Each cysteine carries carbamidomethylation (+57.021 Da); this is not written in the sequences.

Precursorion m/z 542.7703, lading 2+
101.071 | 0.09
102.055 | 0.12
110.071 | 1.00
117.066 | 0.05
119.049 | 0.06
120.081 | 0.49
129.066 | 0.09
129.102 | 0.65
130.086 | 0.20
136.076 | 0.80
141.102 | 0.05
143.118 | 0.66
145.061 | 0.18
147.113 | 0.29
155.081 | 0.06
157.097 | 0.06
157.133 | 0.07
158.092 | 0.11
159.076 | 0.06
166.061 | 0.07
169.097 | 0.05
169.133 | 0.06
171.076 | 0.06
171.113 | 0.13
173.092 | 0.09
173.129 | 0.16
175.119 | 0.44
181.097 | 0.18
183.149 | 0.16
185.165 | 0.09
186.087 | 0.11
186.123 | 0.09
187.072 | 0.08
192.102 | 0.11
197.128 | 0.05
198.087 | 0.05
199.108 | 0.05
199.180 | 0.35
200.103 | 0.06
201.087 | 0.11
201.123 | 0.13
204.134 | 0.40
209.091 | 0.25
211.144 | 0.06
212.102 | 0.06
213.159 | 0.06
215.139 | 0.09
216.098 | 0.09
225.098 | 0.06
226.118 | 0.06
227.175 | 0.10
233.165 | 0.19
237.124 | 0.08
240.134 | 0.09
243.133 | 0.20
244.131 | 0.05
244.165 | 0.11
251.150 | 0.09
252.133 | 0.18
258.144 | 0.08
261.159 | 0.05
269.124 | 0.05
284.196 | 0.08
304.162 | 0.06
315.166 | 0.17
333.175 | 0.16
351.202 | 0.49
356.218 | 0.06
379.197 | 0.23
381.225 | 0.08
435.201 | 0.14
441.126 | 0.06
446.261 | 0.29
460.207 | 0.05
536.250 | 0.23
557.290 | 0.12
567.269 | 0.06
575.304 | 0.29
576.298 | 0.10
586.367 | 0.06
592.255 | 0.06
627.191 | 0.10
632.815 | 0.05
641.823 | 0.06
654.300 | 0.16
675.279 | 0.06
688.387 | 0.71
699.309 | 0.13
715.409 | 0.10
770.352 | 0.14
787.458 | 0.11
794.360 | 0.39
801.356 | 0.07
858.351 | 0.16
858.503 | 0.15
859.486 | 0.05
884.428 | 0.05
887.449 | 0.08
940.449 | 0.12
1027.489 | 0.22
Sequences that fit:
1) LLGM[Oxidation]SFMNR	highly likely, 90%
PTMs: oxidation on M4; Chemical formula: C46H77N13O13S2; Monoisotopic mass: 1083.5205 Da; Share of listed intensity explained: 15%; Backbone bonds with an ion: 5 of 8; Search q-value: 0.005; Observed mass: 1083.526 Da; Order not fixed by the main ion series: F6-N8
Assigned peaks: {"120.081": "immonium F", "158.092": "y1-NH3", "175.119": "y1", "199.180": "a2", "227.175": "b2", "284.196": "b3", "567.269": "y4", "654.300": "y5", "794.360": "y7-CH4SO", "858.351": "y7"}

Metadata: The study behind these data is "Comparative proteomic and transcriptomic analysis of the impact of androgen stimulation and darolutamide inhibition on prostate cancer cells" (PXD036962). The sample was sourced from Homo sapiens. Recorded for this sample: strain: VCaP; material: prostate cancer cell line. enzyme=trypsin. MS instrument: Q Exactive Plus | fragmentation: HCD.